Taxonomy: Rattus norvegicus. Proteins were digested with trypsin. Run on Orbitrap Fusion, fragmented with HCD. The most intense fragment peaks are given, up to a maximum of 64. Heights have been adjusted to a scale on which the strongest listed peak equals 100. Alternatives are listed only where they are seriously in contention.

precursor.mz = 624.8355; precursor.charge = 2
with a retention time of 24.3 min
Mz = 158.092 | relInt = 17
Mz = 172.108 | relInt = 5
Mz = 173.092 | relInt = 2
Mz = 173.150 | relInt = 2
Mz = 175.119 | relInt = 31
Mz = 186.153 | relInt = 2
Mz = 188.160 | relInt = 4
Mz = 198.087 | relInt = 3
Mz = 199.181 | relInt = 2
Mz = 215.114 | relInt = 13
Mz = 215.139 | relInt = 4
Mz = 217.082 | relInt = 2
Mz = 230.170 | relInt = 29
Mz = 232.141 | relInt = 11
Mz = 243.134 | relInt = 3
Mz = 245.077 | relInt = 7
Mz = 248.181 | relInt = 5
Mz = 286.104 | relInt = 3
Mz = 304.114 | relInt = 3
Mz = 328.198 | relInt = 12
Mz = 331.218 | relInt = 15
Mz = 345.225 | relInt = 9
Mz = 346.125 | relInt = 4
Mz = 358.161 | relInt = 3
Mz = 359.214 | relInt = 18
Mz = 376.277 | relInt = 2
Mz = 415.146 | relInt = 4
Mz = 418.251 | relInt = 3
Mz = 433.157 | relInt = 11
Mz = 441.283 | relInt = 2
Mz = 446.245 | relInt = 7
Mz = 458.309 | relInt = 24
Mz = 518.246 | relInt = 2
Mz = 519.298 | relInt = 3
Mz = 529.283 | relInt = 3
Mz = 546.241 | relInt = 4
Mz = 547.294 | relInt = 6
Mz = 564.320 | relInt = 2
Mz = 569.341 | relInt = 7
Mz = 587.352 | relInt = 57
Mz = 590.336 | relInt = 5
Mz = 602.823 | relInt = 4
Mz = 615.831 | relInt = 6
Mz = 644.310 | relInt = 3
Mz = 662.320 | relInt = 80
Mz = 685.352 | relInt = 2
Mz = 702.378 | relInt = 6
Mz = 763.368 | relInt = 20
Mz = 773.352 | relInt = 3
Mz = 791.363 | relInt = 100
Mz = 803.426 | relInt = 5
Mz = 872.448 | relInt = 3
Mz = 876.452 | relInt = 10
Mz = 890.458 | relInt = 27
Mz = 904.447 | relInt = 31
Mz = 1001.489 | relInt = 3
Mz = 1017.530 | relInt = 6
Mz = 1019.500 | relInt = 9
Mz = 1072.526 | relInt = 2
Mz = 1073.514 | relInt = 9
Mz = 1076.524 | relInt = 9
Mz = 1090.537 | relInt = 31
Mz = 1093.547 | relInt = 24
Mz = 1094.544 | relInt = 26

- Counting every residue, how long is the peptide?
  9 residues.

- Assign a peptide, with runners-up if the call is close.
  (tmt)-ESTDEILGR (very high, 99%)

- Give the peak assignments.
  175.119	y1
232.141	y2
345.225	y3
458.309	y4
587.352	y5
702.378	y6
803.426	y7
890.458	y8
359.214	b1
446.245	b2
547.294	b3
662.320	b4
791.363	b5
904.447	b6
1017.530	b7
158.092	y1-NH3
215.114	y2-NH3
328.198	y3-NH3
441.283	y4-NH3
569.341	y5-H2O
685.352	y6-NH3
872.448	y8-H2O
529.283	b3-H2O
644.310	b4-H2O
773.352	b5-H2O
331.218	a1
418.251	a2
519.298	a3
763.368	a5
876.452	a6
615.831	p-H2O^2+
215.139	internal-EI-CO
217.082	internal-TD
243.134	internal-EI
245.077	internal-DE
286.104	internal-STD-H2O
304.114	internal-STD
346.125	internal-TDE
358.161	internal-DEI
433.157	internal-STDE
230.170	intact tag

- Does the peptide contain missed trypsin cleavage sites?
  No, none.

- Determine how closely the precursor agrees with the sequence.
  We calculate m/z 624.8353, so the error is +0.3 ppm.

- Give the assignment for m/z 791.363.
  m/z 791.363 is assigned as b5, that is, the first 5 residues (ESTDE), charge 1+.

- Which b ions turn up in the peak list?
  b1, b2, b3, b4, b5, b6 and b7.